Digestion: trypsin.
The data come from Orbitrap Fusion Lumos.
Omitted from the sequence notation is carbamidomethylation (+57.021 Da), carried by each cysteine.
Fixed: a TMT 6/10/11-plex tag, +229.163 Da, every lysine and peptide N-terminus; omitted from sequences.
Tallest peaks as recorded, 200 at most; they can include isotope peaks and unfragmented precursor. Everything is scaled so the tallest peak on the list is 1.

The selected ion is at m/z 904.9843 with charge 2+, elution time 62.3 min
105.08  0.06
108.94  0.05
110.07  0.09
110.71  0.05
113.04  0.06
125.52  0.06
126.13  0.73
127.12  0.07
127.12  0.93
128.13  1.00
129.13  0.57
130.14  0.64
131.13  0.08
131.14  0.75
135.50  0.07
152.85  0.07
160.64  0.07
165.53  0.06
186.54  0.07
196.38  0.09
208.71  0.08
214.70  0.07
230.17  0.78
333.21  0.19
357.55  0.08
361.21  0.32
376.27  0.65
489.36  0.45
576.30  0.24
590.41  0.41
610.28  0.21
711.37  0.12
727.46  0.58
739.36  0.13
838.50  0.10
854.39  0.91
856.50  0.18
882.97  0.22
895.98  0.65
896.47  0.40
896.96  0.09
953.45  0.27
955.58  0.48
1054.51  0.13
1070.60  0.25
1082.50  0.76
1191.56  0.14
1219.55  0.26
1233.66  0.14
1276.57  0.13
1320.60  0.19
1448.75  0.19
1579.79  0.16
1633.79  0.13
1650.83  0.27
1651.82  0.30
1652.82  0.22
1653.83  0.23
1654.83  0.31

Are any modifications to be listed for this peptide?
No, nothing to report.

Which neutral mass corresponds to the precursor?
1807.954 Da = 2 × (m/z − 1.00728).

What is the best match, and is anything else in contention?
MTNYDVEHTIK [high, 99%]

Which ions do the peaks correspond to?
110.07 -> imm(H) | 126.13 -> reporter | 127.12 -> reporter | 127.12 -> reporter | 128.13 -> reporter | 129.13 -> reporter | 130.14 -> reporter | 131.13 -> reporter | 131.14 -> reporter | 230.17 -> intact tag | 333.21 -> a(1) | 361.21 -> b(1) | 376.27 -> y(1) | 489.36 -> y(2) | 576.30 -> b(3) | 590.41 -> y(3) | 610.28 -> b(8)^2 | 711.37 -> a(4) | 727.46 -> y(4) | 739.36 -> b(4) | 838.50 -> y(5)-18 | 854.39 -> b(5) | 856.50 -> y(5) | 895.98 -> p-18^2 | 953.45 -> b(6) | 955.58 -> y(6) | 1054.51 -> a(7) | 1070.60 -> y(7) | 1082.50 -> b(7) | 1191.56 -> a(8) | 1219.55 -> b(8) | 1233.66 -> y(8) | 1320.60 -> b(9) | 1448.75 -> y(10)

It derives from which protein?
Annexin (ANXA6, A0ABI7Y8N5), residues 630 to 640.

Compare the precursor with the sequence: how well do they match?
Calculation gives m/z 904.9845, hence an error of -0.2 ppm.